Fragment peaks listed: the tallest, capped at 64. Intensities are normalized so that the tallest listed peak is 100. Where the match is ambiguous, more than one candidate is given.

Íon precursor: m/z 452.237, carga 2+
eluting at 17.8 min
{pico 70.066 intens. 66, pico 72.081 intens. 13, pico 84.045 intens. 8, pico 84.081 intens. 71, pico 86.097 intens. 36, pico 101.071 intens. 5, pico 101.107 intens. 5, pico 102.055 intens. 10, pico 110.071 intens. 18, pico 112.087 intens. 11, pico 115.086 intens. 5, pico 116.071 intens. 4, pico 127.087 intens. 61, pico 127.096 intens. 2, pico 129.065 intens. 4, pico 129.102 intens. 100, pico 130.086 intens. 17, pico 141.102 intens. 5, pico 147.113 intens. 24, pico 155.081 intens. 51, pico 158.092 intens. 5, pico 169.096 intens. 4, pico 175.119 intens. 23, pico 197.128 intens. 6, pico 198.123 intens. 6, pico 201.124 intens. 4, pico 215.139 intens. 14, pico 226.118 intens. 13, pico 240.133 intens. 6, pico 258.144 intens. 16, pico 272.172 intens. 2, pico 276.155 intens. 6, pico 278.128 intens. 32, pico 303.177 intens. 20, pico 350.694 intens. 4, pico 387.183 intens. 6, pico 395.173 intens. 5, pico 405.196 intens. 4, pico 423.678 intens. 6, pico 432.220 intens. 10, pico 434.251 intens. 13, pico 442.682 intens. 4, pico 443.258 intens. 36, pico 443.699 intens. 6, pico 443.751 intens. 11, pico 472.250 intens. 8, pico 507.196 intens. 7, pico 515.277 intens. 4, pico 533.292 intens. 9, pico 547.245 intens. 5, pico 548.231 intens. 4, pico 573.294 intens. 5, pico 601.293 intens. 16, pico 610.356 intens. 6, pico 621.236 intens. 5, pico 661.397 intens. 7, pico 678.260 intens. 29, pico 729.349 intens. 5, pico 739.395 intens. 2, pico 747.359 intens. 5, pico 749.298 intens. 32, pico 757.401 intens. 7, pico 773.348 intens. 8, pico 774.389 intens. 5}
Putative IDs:
* LSRDEQR [99%]
Mods: none | Explained intensity: 19% | Stretches of unproven order: L1-S2
Explained peaks: 84.045: immonium E-H2O | 86.097: immonium L/I | 101.071: immonium Q | 102.055: immonium E | 112.087: immonium R-NH3 | 158.092: y1-NH3 | 175.119: y1 | 201.124: b2 | 303.177: y2 | 387.183: y6-NH3++ | 432.220: y3 | 472.250: b4 | 547.245: y4 | 573.294: a5 | 601.293: b5 | 729.349: b6 | 773.348: y6-NH3

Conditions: Species listed for the study: Macaca mulatta and Rattus norvegicus. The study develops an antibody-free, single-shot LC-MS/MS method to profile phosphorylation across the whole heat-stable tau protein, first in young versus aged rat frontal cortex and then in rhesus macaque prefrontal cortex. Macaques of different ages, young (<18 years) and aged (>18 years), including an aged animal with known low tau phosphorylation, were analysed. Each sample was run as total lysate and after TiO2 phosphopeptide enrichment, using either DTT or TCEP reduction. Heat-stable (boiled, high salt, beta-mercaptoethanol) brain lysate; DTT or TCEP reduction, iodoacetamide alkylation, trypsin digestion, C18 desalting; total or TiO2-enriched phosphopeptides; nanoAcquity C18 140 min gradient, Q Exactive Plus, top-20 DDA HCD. Recorded for this sample: material: dorsolateral prefrontal cortex; time: 25.3 years of age; age group: aged; extract: heat-stable fraction, total lysate (unenriched). The digestion used trypsin.